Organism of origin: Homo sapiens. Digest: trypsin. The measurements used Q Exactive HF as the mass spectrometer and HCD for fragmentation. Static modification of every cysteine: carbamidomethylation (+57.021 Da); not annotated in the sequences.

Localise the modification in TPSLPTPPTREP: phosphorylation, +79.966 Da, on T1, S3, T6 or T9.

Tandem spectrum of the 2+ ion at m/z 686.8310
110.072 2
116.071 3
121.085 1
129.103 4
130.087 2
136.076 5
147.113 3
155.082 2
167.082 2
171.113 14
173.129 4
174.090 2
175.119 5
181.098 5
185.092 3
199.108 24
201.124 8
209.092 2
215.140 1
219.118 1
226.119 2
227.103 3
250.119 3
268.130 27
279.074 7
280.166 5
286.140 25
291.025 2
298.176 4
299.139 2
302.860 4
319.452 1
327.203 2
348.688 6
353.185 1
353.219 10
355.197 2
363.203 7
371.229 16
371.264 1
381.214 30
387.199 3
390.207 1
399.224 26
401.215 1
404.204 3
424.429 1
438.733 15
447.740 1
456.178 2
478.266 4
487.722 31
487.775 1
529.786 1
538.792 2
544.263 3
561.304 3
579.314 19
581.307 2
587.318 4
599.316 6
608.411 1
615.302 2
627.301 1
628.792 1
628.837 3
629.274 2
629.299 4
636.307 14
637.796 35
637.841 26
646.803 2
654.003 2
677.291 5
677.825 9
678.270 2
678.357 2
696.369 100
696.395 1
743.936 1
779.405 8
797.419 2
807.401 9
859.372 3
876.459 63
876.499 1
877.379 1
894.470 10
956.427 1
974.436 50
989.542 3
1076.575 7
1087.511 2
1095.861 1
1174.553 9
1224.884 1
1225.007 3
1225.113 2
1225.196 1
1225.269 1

TPSLPT[Phospho]PPTREP, modified at T6. b4 at 399.224, y8^2 at 487.722 and y8 at 974.436 can be explained by T6 but not by S3. The signal assigned to y6^2 at 348.688, y5 at 599.316 and y6 at 696.369 is compatible with T6 and not with T9. Placement on T6 fits b4 at 399.224, y8^2 at 487.722 and y8 at 974.436; placement on T1 does not.

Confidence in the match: high, 99%
Ions assigned:
m/z 696.369: y6
m/z 876.459: y8-98
m/z 974.436: y8
m/z 487.722: y8^2
m/z 381.214: b4-18
m/z 268.130: b3-18
m/z 399.224: b4
m/z 637.841: parent-98^2
m/z 286.140: b3
m/z 199.108: b2
m/z 579.314: b6-98
m/z 371.229: a4
m/z 438.733: y8-98^2
m/z 171.113: a2
m/z 636.307: y11^2
m/z 677.825: parent-18^2
m/z 1174.553: y10
m/z 201.124: int. SL
m/z 779.405: y7-98
m/z 279.074: int. PT[Phospho]
m/z 1076.575: y10-98
m/z 599.316: y5
m/z 348.688: y6^2
m/z 280.166: int. PSL-18
m/z 181.098: b2-18
m/z 677.291: b6
m/z 587.318: y11-98^2
m/z 298.176: int. PSL
m/z 478.266: b5-18
m/z 629.299: b11^2
m/z 173.129: int. SL-28
m/z 544.263: y9^2
m/z 116.071: y1
m/z 387.199: int. TRE
m/z 185.092: int. PS
m/z 859.372: y7-18
m/z 227.103: y2-18
m/z 989.542: y9-98
m/z 581.307: y5-18
m/z 678.357: y6-18
m/z 167.082: int. PS-18
m/z 538.792: y10-98^2
m/z 1087.511: y9
m/z 877.379: y7
m/z 390.207: y7-98^2
m/z 401.215: y3
m/z 627.301: y11-18^2
m/z 956.427: y8-18